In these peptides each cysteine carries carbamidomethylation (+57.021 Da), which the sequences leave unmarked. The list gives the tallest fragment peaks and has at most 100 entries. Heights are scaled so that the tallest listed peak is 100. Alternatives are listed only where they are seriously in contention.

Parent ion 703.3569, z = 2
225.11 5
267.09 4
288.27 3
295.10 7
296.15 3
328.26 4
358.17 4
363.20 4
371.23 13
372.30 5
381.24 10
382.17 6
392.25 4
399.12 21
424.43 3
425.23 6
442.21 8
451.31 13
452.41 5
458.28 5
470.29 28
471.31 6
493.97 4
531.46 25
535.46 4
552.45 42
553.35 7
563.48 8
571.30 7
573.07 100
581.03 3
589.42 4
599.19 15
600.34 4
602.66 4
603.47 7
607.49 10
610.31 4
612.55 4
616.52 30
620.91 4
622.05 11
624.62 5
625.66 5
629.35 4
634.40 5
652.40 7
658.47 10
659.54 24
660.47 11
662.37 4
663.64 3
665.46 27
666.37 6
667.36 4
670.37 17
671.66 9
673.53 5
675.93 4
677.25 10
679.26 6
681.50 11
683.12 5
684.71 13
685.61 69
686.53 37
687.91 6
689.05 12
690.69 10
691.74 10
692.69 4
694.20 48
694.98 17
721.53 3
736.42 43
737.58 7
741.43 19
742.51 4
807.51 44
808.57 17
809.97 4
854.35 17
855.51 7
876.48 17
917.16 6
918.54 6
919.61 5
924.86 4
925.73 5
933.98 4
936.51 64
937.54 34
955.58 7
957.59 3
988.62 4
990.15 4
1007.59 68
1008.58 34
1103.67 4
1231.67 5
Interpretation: SSSHAEAAITYIR
Probability: 99%
Runners-up: none in contention
Modifications: none
Calculated mass: 1404.6997 Da
Error: -0.4 ppm
Intensity explained: 60%
Cleavages seen: 9 of 12
From protein: Short-chain dehydrogenase, putative (Tb08.11J15.120, Q57YP3)
Location: 177-189
Precursor neutral mass: 1404.699 Da
Order not shown by the fragments: I12-R13
Assignments:
288.27: y2
371.23: a4 or b8^2+
381.24: b4-H2O
399.12: b4
442.21: a5
451.31: y3
470.29: b5
471.31: b5 13C
552.45: y4
553.35: y4 13C
573.07: y10^2+
599.19: b6
600.34: b6 13C
607.49: y11-H2O^2+ or b12-H2O^2+
616.52: y11^2+ or b12^2+
652.40: b7-H2O
665.46: y5
666.37: y5 13C
670.37: b7
694.20: prec-H2O^2+
736.42: y6
737.58: y6 13C
741.43: b8
742.51: b8 13C
807.51: y7
808.57: y7 13C
854.35: b9
855.51: b9 13C
918.54: y8-H2O
936.51: y8
937.54: y8 13C
955.58: b10
1007.59: y9
1008.58: y9 13C

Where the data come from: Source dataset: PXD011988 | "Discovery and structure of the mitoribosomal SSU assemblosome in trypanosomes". The sample was prepared from Trypanosoma brucei brucei TREU927. The digestion used trypsin. Data acquired on LTQ Orbitrap Elite. MS2 resolution: low (0.5 m/z tolerance).